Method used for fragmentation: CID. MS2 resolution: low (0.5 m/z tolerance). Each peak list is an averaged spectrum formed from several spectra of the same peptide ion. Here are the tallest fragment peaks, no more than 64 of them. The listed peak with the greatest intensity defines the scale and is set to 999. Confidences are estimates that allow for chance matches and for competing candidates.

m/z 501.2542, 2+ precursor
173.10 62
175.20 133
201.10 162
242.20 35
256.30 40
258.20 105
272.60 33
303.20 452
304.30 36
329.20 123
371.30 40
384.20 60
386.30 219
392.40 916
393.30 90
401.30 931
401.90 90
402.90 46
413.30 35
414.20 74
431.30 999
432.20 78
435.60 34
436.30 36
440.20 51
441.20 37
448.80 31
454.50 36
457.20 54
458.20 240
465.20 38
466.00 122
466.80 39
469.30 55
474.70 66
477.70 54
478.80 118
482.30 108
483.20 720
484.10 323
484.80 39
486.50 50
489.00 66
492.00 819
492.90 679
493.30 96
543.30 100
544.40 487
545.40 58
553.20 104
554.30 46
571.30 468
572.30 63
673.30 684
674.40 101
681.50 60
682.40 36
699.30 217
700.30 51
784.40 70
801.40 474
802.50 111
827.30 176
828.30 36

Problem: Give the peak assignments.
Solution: 175.20 y1 +R, 303.20 y2 +Q, 431.30 y3 +Q, 544.40 y4 +I, 673.30 y5 +E, 801.40 y6 +Q, 401.30 y6^2, 466.00 y7^2 +E, 201.10 b2 +AE, 329.20 b3 +Q, 458.20 b4 +E, 571.30 b5 +I, 699.30 b6 +Q, 827.30 b7 +Q, 413.30 y3-H2O, 414.20 y3-NH3, 784.40 y6-NH3, 440.20 b4-H2O, 553.20 b5-H2O, 173.10 a2, 543.30 a5, 492.00 precursor-H2O^2, 432.20 y3+i, 545.40 y4+i, 572.30 b5+i, 674.40 y5+i, 700.30 b6+i, 802.50 y6+i, 828.30 b7+i

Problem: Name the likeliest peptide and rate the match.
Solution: AEQEIQQR [99%]

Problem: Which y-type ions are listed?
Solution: y1, y2, y3, y4, y5, y6 and y7.

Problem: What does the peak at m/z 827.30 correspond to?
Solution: m/z 827.30 is assigned as b7, that is, the first 7 residues (AEQEIQQ), charge 1+.